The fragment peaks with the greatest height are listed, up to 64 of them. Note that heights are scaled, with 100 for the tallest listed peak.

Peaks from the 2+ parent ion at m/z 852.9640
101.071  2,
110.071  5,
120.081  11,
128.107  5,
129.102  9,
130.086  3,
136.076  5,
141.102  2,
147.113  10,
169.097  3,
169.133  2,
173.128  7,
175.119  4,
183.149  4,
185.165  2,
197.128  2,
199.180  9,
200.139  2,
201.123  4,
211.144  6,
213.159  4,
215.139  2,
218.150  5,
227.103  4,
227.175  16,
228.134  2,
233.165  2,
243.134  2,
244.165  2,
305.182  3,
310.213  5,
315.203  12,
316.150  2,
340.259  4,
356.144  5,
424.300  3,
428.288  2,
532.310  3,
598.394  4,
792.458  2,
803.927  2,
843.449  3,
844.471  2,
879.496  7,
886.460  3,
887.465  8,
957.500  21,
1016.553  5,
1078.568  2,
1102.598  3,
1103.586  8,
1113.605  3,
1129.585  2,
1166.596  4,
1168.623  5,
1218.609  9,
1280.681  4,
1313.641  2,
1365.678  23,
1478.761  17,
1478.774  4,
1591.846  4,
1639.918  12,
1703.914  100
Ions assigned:
147.113,y1 +K
218.150,y2 +A
305.182,y3 +S
532.310,y6 +GGL
792.458,y8 +FL
879.496,y9 +S
1016.553,y10 +H
1103.586,y11 +S
1218.609,y12 +D
1365.678,y13 +F
1478.761,y14 +I
1591.846,y15 +L
227.175,b2 +LL
340.259,b3 +I
129.102,y1-H2O
130.086,y1-NH3
200.139,y2-H2O
201.123,y2-NH3
199.180,a2
228.134,internal LGG
110.071,imm H
120.081,imm F
Peptide candidates:
  LLIFDSHSFLGGLSAK, 0.90
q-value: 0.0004

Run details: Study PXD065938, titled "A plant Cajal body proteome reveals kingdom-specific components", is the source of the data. The sample was sourced from Nicotiana benthamiana. The sample: material: leaf nuclear fractions and isolated Cajal bodies; extract: fluorescence-activated sorted nuclei and particles, crosslink reversed; method: label-free, Orbitrap Exploris 480, top20 HCD; pooled peak list. Digestion protease: trypsin. Charge deconvolution was applied to those fragments whose charge was readable.